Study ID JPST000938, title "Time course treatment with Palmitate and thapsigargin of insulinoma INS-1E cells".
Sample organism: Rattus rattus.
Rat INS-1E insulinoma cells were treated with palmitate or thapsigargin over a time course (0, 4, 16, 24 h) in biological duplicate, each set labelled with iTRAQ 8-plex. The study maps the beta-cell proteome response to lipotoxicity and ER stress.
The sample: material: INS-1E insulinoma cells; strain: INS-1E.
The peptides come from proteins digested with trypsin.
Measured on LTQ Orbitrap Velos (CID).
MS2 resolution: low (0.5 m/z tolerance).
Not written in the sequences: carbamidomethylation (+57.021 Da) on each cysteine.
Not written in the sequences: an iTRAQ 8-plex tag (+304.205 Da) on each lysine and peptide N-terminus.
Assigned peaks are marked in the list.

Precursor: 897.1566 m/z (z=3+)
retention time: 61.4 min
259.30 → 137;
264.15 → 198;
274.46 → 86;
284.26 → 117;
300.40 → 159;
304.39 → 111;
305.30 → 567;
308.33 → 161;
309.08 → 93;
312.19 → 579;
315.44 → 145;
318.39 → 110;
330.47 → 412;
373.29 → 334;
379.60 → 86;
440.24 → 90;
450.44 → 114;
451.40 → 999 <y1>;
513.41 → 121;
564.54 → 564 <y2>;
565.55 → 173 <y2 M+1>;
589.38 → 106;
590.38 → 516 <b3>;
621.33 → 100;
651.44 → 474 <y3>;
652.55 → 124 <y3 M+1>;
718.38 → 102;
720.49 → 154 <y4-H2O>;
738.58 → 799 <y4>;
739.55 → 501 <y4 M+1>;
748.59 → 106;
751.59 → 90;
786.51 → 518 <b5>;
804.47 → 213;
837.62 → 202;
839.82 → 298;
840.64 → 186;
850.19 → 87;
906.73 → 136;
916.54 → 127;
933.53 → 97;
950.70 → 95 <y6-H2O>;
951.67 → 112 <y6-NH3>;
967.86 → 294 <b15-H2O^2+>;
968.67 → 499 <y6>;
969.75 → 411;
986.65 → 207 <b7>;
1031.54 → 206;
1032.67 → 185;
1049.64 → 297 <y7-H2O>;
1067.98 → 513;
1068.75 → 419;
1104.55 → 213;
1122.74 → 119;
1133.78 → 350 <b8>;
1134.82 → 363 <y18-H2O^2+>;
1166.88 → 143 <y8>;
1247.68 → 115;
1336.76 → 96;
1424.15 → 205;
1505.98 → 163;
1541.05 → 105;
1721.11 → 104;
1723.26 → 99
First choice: VADPVVTFCETVVETSSLK
ID confidence: firm
Could also be: n/a
Mods: only the fixed ones; Chemical formula: C105[13C]14H197N27[15N]2O38S; Calculated mass: 2688.4505 Da; Mass error: -1.0 ppm; Intensity explained: 46%; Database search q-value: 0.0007; Source protein: 116 kDa U5 small nuclear ribonucleoprotein component (Eftud2, F1LM66); Protein positions: 652-670; Observed mass: 2688.448 Da; Stretches of unproven order: V1-D3, P4-V5, V6-T7, C9-T11, E14-T15